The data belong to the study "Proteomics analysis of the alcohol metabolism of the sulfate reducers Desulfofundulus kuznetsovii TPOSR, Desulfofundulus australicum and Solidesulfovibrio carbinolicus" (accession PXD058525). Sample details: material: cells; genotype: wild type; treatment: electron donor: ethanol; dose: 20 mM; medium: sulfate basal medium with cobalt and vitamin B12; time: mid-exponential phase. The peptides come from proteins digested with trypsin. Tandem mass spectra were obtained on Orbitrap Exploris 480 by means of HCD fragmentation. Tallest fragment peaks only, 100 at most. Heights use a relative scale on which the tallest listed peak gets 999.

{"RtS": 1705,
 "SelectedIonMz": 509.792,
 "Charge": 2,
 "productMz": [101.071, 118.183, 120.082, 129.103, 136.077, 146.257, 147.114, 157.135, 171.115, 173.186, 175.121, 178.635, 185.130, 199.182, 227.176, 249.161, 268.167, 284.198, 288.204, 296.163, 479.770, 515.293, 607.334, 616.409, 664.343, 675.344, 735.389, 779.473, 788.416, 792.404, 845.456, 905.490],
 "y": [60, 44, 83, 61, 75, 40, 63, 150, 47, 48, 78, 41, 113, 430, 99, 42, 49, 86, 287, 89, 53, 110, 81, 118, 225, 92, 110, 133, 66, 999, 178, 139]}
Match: LLGAGGFDIR (confident, 99%)
Formula: C46H75N13O13; Monoisotopic mass: 1017.5607 Da; Intensity explained: 60%; Bond coverage: 6 of 9; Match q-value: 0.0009; Source protein: Glycosyl transferase family 2 (C3Y92_11840, A0A4P6HL03); Location: 449-458; Precursor neutral mass: 1017.569 Da; Residues the ladder does not order: G5-D8
Explained peaks: y1 at 175.121 | y2 at 288.204 | y6 at 664.343 | y7 at 735.389 | y8 at 792.404 | y9 at 905.490 | b2 at 227.176 | b3 at 284.198 | a2 at 199.182 | int LG at 171.115 | F immonium at 120.082